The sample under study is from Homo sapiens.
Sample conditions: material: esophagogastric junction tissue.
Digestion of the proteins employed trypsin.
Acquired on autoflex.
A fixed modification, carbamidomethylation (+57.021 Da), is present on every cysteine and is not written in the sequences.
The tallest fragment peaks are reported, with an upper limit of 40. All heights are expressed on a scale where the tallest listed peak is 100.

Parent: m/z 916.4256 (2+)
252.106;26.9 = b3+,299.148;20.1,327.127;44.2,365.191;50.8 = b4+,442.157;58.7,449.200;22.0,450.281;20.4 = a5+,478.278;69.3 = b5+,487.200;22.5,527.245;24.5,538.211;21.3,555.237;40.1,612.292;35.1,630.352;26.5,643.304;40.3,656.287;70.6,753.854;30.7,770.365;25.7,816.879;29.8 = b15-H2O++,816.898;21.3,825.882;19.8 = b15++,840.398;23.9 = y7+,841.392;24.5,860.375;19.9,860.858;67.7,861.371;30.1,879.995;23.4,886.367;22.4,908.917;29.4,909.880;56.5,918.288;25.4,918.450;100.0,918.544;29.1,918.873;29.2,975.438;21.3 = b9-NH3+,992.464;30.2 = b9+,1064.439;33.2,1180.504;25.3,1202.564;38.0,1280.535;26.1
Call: GGHILPCQEPAQNTFY - 70%; anything else - 30%